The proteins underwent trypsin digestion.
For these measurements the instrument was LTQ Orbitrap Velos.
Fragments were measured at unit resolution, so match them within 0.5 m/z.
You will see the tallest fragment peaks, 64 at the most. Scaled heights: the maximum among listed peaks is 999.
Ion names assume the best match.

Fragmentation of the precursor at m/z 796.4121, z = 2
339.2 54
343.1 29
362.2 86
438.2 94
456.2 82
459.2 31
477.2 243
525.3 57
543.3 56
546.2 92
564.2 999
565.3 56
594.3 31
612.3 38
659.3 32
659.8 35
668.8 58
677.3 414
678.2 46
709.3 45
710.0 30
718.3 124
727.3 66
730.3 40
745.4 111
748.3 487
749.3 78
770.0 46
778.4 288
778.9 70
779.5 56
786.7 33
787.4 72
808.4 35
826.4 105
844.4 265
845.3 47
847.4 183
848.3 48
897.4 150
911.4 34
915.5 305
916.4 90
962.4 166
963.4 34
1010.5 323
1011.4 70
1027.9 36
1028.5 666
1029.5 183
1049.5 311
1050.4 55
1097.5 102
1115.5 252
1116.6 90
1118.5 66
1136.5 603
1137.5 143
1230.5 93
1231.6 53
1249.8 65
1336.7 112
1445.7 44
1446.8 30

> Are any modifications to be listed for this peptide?
None.

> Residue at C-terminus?
Lysine, K.

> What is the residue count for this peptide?
It has 16 residues.

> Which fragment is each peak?
343.1 is b4; 362.2 is y3; 438.2 is b5-H2O; 456.2 is b5; 459.2 is y4-H2O; 477.2 is y4; 543.3 is b6; 546.2 is y5-H2O; 564.2 is y5; 565.3 is y5+i; 612.3 is b7-H2O; 659.3 is y6-H2O; 668.8 is y13^2; 677.3 is y6; 678.2 is y6+i; 718.3 is y14^2; 727.3 is b8-H2O; 730.3 is y7-H2O; 745.4 is b8; 748.3 is y7; 749.3 is y7+i; 787.4 is parent-H2O^2; 826.4 is b9-H2O; 844.4 is b9; 845.3 is b9+i; 847.4 is y8; 848.3 is y8+i; 897.4 is b10-H2O; 915.5 is b10; 916.4 is b10+i; 962.4 is y9; 963.4 is y9+i; 1010.5 is b11-H2O; 1011.4 is b11-H2O+i; 1028.5 is b11; 1029.5 is b11+i; 1049.5 is y10; 1050.4 is y10+i; 1097.5 is b12-H2O; 1115.5 is b12; 1116.6 is b12+i; 1118.5 is y11-H2O; 1136.5 is y11; 1137.5 is y11+i; 1230.5 is b13; 1336.7 is y13; 1445.7 is b15; 1446.8 is b15+i

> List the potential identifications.
GVVSLSSDVAISDSQK (firm)

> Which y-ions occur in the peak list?
y3, y4, y5, y6, y7, y8, y9, y10, y11, y13 and y14.